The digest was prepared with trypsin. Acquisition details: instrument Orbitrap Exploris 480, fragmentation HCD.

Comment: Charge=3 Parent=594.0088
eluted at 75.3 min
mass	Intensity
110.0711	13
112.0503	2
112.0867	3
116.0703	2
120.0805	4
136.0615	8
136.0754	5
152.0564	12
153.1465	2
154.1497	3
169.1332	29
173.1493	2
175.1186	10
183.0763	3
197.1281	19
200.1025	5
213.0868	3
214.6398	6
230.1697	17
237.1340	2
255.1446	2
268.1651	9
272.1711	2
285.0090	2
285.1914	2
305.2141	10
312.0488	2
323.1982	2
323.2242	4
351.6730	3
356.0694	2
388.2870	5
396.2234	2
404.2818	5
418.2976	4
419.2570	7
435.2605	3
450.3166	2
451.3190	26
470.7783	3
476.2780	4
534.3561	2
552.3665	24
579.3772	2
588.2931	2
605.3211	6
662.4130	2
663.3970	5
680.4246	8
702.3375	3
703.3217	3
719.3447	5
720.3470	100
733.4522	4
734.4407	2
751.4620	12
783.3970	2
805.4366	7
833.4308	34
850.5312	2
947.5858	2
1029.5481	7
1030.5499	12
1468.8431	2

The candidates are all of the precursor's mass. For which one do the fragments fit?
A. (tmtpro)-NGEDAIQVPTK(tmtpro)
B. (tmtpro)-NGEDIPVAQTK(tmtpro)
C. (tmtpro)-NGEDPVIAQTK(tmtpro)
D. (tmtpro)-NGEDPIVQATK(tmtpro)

Candidate B. Count of matched b and y ions: 6 for A, 12 for B, 9 for C and 9 for D.

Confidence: very high
Peaks accounted for:
720.3470	b4
833.4308	b5
169.1332	PV-CO internal
451.3190	y1
552.3665	y2
197.1281	PV internal
751.4620	y4
305.2141	cleaved tag
268.1651	PVA internal
680.4246	y3
1029.5481	b7
419.2570	b1
805.4366	a5
605.3211	b3
663.3970	y3-NH3
200.1025	AQ internal
476.2780	b2
733.4522	y4-H2O
702.3375	b4-H2O
703.3217	b4-NH3
734.4407	y4-NH3
850.5312	y5
534.3561	y2-H2O
662.4130	y3-H2O
947.5858	y6
588.2931	b3-NH3
396.2234	PVAQ internal